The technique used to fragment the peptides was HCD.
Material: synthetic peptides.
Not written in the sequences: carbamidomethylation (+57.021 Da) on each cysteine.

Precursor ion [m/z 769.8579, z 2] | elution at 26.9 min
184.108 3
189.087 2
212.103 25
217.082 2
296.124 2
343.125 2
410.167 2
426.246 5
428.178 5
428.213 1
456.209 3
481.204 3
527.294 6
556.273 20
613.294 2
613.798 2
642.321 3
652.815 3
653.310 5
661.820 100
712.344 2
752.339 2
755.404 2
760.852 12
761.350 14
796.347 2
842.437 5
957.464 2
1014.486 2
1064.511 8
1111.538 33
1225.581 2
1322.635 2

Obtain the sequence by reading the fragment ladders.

A precursor at m/z 769.8579 with charge 2+ means a neutral mass of 1537.701 Da.

The y ladder begins at 19.018 (water plus a proton) and is read from the C-terminus:
y ion 426.246: +407.228 = an unassigned stretch
y ion 527.294: +101.048 = T
y ion 642.321: +115.027 = D
y ion 755.404: +113.083 = L/I
y ion 842.437: +87.033 = S
y ion 957.464: +115.027 = D
y ion 1014.486: +57.022 = G
y ion 1111.538: +97.052 = P
y ion 1225.581: +114.043 = N
y ion 1322.635: +97.054 = P
Difference between MH+ and the last y ion: 216.07 = tentatively D + T, or E + S, order unknown

b series, reading in from the N-terminus, initial value a proton (1.007):
b2 217.082: +216.075 = tentatively D + T, or E + S, order unknown
b4 428.178: +211.096 = tentatively N + P, order unknown

Reading, N- to C-terminus: <gap 216.075>PNPGDSLDT<gap 407.228> (unresolved stretches are given as masses). Mass does not tell L from I, so L stands for either.

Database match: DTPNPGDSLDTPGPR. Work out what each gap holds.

DT weighs 216.075, for the gap of 216.075.
PGPR weighs 407.228, for the gap of 407.228.
Total: 1537.701 Da calculated, 1537.701 Da from the precursor.

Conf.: 0.99
Peak labels: y13++ 661.820 | y11 1111.538 | internal PN 212.103 | y11++ 556.273 | precursor-NH3++ 761.350 | precursor-H2O++ 760.852 | y5 527.294 | y4 426.246 | y8 842.437 | y13-NH3++ 653.310 | b4 428.178 | y6 642.321 | y13-H2O++ 652.815 | internal PNPGD 481.204 | internal PN-CO 184.108 | y10 1014.486 | y13 1322.635 | y12 1225.581 | y12++ isotope 613.798 | y9 957.464 | y7 755.404 | b4-H2O 410.167 | y12++ 613.294 | y14++ 712.344 | b2 217.082 | a2 189.087 | b3-H2O 296.124